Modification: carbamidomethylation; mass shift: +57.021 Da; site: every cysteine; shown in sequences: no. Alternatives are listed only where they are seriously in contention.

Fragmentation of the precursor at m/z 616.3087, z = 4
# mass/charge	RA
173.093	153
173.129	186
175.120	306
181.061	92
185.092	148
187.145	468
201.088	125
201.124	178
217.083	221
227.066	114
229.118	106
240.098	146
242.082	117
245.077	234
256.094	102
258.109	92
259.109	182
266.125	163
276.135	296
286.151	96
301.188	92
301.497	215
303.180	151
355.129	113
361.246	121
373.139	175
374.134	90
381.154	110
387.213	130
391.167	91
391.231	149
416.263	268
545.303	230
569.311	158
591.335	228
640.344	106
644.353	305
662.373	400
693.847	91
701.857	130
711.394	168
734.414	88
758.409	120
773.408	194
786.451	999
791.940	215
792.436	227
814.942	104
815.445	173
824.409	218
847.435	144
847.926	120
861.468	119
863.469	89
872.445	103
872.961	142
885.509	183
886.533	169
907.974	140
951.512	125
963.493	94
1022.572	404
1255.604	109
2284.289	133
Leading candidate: FQDEQADLLDHQHVGLAEIQR, probability 99%
Elemental formula: C106H164N32O36
Monoisotopic mass: 2461.1986 Da
Precursor error: +2.9 ppm
Share of listed intensity explained: 42%
Backbone bonds with an ion: 15 of 20
Precursor neutral mass: 2461.206 Da
Residues the ladder does not order: F1-Q2, E4-Q5, H11-Q12, G15-A17
Ion assignments:
y1 175.120
b2-NH3 259.109
b2 276.135
y2-NH3 286.151
y2 303.180
internal QDE 373.139
b3-NH3 374.134
internal DHQ 381.154
b3 391.167
y3 416.263
y4 545.303
y11²⁺ 644.353
y12²⁺ 701.857
y13²⁺ 758.409
y7 786.451
y14²⁺ 814.942
y14²⁺ isotope 815.445
y15-H2O²⁺ 863.469
y15²⁺ 872.445
y8 885.509
y16²⁺ 907.974
y17-NH3²⁺ 963.493
y9 1022.572

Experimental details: In terms of species, the sample is from Streptomyces peucetius subsp. caesius. Digestion was done with trypsin. Instrument and fragmentation method: Q Exactive HF, HCD.